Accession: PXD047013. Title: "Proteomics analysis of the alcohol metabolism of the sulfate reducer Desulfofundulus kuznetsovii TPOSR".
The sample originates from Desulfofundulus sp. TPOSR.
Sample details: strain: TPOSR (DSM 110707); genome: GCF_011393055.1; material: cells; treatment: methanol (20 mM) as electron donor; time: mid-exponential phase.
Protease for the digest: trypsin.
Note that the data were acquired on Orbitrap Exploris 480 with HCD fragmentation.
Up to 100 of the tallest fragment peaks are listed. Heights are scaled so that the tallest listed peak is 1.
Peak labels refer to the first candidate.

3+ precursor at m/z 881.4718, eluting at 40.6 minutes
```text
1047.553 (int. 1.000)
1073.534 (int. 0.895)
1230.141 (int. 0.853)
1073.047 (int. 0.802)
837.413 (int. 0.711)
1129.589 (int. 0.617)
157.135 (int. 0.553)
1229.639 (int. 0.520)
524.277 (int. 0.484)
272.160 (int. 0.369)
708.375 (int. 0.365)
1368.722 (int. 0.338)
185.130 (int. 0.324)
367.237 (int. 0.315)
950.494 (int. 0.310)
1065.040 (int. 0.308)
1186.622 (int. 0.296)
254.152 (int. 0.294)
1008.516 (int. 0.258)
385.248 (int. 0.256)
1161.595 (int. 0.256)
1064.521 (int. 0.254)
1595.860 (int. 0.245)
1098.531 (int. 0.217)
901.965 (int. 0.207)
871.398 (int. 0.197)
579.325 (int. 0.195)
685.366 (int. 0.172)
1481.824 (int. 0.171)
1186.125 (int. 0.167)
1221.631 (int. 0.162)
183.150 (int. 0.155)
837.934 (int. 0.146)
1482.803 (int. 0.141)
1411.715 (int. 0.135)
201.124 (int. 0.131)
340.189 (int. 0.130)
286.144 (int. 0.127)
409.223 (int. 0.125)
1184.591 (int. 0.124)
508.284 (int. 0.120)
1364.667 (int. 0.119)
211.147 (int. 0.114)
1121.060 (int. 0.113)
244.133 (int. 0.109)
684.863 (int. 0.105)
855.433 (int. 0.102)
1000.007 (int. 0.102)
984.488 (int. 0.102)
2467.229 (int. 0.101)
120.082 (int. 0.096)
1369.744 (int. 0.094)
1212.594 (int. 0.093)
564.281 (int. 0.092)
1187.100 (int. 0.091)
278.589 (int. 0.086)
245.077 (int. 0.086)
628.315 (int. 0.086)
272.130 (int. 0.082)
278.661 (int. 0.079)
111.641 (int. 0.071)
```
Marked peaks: {"y9": 1047.553, "y21 2+ M+1": 1230.141, "y18 2+": 1073.047, "y7": 837.413, "y19 2+": 1129.589, "a2": 157.135, "y21 2+": 1229.639, "y9 2+": 524.277, "b3": 272.160, "y6": 708.375, "b12": 1368.722, "b2": 185.130, "b4-H2O": 367.237, "y8": 950.494, "y20 2+ M+1": 1186.622, "b3-H2O": 254.152, "y17 2+": 1008.516, "b4": 385.248, "y10": 1161.595, "y18-NH3 2+": 1064.521, "b14": 1595.860, "y15 2+": 901.965, "y5": 579.325, "b12 2+ M+1": 685.366, "b13": 1481.824, "y20 2+": 1186.125, "PL-CO internal": 183.150, "y14 2+": 837.934, "IS internal": 201.124, "PLE internal": 340.189, "y3": 409.223, "y4": 508.284, "PL internal": 211.147, "y19-NH3 2+": 1121.060, "b12 2+": 684.863, "y17-NH3 2+": 1000.007, "ED internal": 245.077}
First choice: AISLIENVQREDLNPLEEAVAYR [almost certain, 99%]
Mods: none
Chemical formula: C115H188N32O39
Theoretical neutral mass: 2641.3711 Da
Precursor mass error: +8.5 ppm
Matched intensity: 76%
Bonds covered: 16 of 22
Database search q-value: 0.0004
From protein: Chromosome partitioning protein, ParB family (SAMN02745219_00801, A0A1M6D2E4)
Protein positions: 110-132
Cleavage: one end was not made by the enzyme